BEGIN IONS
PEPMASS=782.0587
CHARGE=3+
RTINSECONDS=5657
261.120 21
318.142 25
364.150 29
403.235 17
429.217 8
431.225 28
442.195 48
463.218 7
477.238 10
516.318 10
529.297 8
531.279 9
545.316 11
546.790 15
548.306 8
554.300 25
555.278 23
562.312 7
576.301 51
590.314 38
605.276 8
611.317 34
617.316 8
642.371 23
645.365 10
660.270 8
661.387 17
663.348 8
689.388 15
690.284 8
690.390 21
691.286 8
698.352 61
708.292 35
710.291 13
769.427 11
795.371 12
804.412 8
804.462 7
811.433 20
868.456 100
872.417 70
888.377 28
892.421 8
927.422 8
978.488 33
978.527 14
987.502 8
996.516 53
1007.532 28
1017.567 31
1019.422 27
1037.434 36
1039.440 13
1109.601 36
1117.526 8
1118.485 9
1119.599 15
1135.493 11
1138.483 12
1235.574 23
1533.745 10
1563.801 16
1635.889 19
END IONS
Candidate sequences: {"GGGYGSTQPTMVVLQGLSGYLMK": "90%"}
Mods: none
Theoretical neutral mass: 2343.1603 Da
Precursor mass error: -2.6 ppm
Bonds covered: 9 of 22
Precursor neutral mass: 2343.154 Da
Residues the ladder does not order: G1-Q8, P9-M11, Y20-K23
Annotated peaks: 429.217 PTMV internal | 546.790 y10-NH3²⁺ | 554.300 y4 | 611.317 y5 | 645.365 y12-H2O²⁺ | 690.284 b8-H2O | 698.352 y6 | 708.292 b8 | 811.433 y7 | 868.456 y8 | 888.377 b10-H2O | 996.516 y9 | 1019.422 b11-H2O | 1037.434 b11 | 1109.601 y10 | 1118.485 b12-H2O | 1235.574 b13 | 1533.745 b16

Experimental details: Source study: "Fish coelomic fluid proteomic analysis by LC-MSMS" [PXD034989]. The peptides result from digestion with trypsin. Instrument | timsTOF Pro.